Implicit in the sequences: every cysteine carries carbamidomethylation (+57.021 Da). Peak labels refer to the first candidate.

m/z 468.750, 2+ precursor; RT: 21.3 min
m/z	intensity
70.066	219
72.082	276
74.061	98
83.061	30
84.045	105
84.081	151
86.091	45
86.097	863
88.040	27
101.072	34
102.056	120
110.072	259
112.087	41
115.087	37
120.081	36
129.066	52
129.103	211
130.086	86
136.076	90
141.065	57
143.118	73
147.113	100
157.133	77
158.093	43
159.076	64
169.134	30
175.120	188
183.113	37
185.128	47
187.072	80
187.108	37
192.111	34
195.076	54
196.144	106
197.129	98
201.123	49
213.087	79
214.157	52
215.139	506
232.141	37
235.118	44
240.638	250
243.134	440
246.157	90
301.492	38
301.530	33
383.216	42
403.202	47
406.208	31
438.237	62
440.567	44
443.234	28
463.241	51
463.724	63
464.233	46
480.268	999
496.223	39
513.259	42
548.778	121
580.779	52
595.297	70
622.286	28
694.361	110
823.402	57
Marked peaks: y(1) +R 175.120, y(2) +A 246.157, y(3) +H 383.216, y(4) +P 480.268, y(4)++ 240.638, y(5) +D 595.297, y(6) +V 694.361, y(7) +E 823.402, b(2) +LE 243.134, y(1)-NH3 158.093, y(4)-NH3 463.241, y(7)-H2O++ 403.202, a(2) 215.139, internal-DP 213.087, internal-PH 235.118, P immonium 70.066, V immonium 72.082, E-H2O immonium 84.045, L/I immonium 86.097, D immonium 88.040, E immonium 102.056, H immonium 110.072, R-NH3 immonium 112.087
Top hit: LEVDPHAR - very high
PTMs: none; Elemental formula: C40H65N13O13; Monoisotopic mass: 935.4825 Da

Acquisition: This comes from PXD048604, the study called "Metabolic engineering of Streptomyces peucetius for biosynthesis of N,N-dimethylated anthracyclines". The biological material was derived from Streptomyces peucetius subsp. caesius. The proteins were cleaved with trypsin. Run on Q Exactive HF, fragmented with HCD.